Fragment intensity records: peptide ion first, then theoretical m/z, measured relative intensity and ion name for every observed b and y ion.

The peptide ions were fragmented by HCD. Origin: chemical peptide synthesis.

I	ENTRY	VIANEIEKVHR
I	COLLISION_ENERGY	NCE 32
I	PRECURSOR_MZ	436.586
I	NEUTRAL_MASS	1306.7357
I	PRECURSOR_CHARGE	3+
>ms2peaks
175.119	0.395 [y1];
213.160	0.140 [b2];
270.174	0.022 [y4++];
312.178	0.237 [y2];
334.696	0.022 [y5++];
391.238	0.094 [y6++];
411.246	0.258 [y3];
455.759	0.148 [y7++];
512.780	0.292 [y8++];
527.282	0.010 [b5];
539.341	0.307 [y4];
548.299	1.000 [y9++];
604.841	0.239 [y10++];
668.384	0.600 [y5];
781.468	0.317 [y6];
897.504	0.007 [b8];
910.510	0.162 [y7];
1024.553	0.059 [y8];
1095.591	0.023 [y9]

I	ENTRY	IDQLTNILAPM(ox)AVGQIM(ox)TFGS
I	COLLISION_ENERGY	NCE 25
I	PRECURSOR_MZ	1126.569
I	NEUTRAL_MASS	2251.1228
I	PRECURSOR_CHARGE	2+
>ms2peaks
685.352	0.050 [b6];
798.436	0.192 [b7];
856.387	0.097 [y8];
911.520	0.226 [b8];
982.557	0.417 [b9];
1270.581	1.000 [y12];
1341.618	0.301 [y13];
1454.702	0.083 [y14]

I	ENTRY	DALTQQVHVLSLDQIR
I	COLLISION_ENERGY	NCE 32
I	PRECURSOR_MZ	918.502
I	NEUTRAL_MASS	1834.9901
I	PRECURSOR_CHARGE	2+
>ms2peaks
175.119	0.082 [y1];
187.071	0.115 [b2];
288.203	0.028 [y2];
300.155	0.165 [b3];
401.203	0.133 [b4];
416.262	0.281 [y3];
529.262	0.051 [b5];
531.289	0.075 [y4];
540.812	0.088 [y9++];
553.304	0.009 [b10++];
590.346	0.023 [y10++];
644.373	0.084 [y5];
654.375	0.046 [y11++];
657.320	0.129 [b6];
718.404	0.045 [y12++];
731.405	0.318 [y6];
756.389	0.103 [b7];
768.928	0.276 [y13++];
825.470	0.108 [y14++];
844.489	0.602 [y7];
860.989	0.138 [y15++];
893.448	0.190 [b8];
943.557	0.387 [y8];
992.516	0.158 [b9];
1080.616	1.000 [y9];
1105.600	0.089 [b10];
1179.684	0.396 [y10];
1192.632	0.015 [b11];
1305.716	0.015 [b12];
1307.743	0.255 [y11];
1420.743	0.049 [b13];
1435.802	0.151 [y12];
1536.849	0.115 [y13];
1548.802	0.021 [b14]

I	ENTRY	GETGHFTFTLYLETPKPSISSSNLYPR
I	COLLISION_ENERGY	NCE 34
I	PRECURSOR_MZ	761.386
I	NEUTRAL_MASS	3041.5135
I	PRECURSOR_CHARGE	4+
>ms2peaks
175.119	0.328 [y1];
187.071	0.053 [b2];
272.172	0.765 [y2];
435.235	0.982 [y3];
482.199	0.241 [b5];
489.719	0.063 [b9++];
546.261	0.099 [b10++];
548.319	0.665 [y4];
610.817	0.168 [y11++];
629.268	0.270 [b6];
662.362	0.581 [y5];
674.865	0.097 [y12++];
723.391	0.250 [y13++];
730.315	0.236 [b7];
749.394	0.495 [y6];
773.915	0.134 [y14++];
836.426	0.492 [y7];
838.436	0.130 [y15++];
877.384	0.230 [b8];
894.978	0.118 [y16++];
923.458	0.565 [y8];
924.457	0.282 [b25+++];
976.510	0.127 [y17++];
978.432	0.471 [b9];
1036.542	0.075 [y9];
1060.539	0.055 [b19++];
1091.516	0.627 [b10];
1123.574	0.110 [y10];
1220.627	1.000 [y11];
1254.579	0.454 [b11];
1348.722	0.069 [y12];
1349.697	0.040 [y23++];
1367.663	0.092 [b12];
1445.775	0.107 [y13];
1496.706	0.113 [b13];
1597.753	0.130 [b14]

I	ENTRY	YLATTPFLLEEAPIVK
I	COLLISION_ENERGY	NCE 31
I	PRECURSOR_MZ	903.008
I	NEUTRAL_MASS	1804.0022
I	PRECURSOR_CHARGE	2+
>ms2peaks
147.113	0.079 [y1];
246.181	0.200 [y2];
277.155	1.000 [b2];
348.192	0.304 [b3];
359.265	0.017 [y3];
449.239	0.084 [b4];
456.318	0.837 [y4];
527.355	0.325 [y5];
550.287	0.043 [b5];
579.842	0.004 [y10++];
628.368	0.158 [y11++];
656.398	0.176 [y6];
678.892	0.042 [y12++];
785.440	0.253 [y7];
794.408	0.006 [b7];
898.524	0.280 [y8];
1011.608	0.186 [y9];
1020.576	0.004 [b9];
1158.677	0.086 [y10];
1255.730	0.905 [y11];
1356.777	0.129 [y12];
1457.825	0.102 [y13];
1528.862	0.111 [y14]

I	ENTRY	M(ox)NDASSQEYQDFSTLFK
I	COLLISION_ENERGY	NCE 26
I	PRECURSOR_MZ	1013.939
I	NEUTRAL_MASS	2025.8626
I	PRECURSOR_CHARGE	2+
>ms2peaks
147.113	0.163 [y1];
262.086	0.625 [b2];
294.181	0.508 [y2];
377.113	1.000 [b3];
407.265	0.211 [y3];
448.150	0.805 [b4];
508.313	0.305 [y4];
535.182	0.296 [b5];
595.345	0.422 [y5];
622.214	0.060 [b6];
742.413	0.384 [y6];
750.272	0.096 [b7];
825.886	0.013 [y14++];
857.440	0.507 [y7];
879.315	0.154 [b8];
985.499	0.458 [y8];
1042.378	0.070 [b9];
1148.562	0.648 [y9];
1170.437	0.051 [b10];
1277.605	0.591 [y10];
1285.464	0.042 [b11];
1405.663	0.294 [y11];
1432.532	0.023 [b12];
1492.695	0.542 [y12];
1519.564	0.018 [b13];
1579.728	0.511 [y13];
1650.765	0.217 [y14];
1765.792	0.120 [y15]

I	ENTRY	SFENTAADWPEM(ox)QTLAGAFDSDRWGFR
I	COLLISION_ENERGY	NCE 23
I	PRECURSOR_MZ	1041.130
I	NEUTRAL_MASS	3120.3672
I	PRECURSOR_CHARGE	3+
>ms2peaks
175.119	0.061 [y1];
235.108	0.143 [b2];
364.150	0.068 [b3];
579.241	0.170 [b5];
650.278	0.124 [b6];
657.305	0.107 [y11++];
692.823	0.053 [y12++];
721.315	0.043 [b7];
836.342	0.055 [b8];
1050.484	1.000 [y18++];
1143.523	0.495 [y19++];
1201.037	0.521 [y20++];
1236.556	0.610 [y21++];
1272.074	0.386 [y22++];
1322.598	0.184 [y23++];
1379.619	0.151 [y24++];
1444.141	0.067 [y25++]